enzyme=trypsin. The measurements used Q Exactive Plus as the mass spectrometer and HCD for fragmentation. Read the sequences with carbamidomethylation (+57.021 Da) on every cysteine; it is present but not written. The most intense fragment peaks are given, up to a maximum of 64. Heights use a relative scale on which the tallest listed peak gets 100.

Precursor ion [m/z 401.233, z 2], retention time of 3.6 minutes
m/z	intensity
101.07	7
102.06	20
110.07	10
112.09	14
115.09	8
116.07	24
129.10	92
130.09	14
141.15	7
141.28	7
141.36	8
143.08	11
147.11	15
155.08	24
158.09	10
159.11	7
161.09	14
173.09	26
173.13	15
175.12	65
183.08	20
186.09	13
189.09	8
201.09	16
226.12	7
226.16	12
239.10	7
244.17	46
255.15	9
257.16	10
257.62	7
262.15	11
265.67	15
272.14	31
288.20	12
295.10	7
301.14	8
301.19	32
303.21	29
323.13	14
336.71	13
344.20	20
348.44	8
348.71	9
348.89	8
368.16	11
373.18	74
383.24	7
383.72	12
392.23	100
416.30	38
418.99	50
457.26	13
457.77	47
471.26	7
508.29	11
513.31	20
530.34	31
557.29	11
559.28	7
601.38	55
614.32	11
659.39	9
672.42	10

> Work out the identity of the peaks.
a1+ at 102.06, imm(R-NH3) at 112.09, int. AA-CO at 115.09, int. AA at 143.08, y1-NH3+ at 158.09, a2+ at 173.09, y1+ at 175.12, b2-H2O+ at 183.08, int. AN at 186.09, b2+ at 201.09, y4-NH3++ at 257.16, y4++ at 265.67, y5++ at 301.19, y2+ at 303.21, y6++ at 336.71, b4-H2O+ at 368.16, precursor-H2O++ at 392.23, y3+ at 416.30, y4-NH3+ at 513.31, y4+ at 530.34, y5+ at 601.38, y6+ at 672.42

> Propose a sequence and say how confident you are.
EAANLKR
Confidence: 99%
Close rivals: none found

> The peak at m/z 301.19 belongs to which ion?
That peak, m/z 301.19, is y5++: the last 5 residues (ANLKR), charge 2+.

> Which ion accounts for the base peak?
Ion: precursor-H2O++. m/z: 392.23. Corresponds to the whole peptide after loss of water.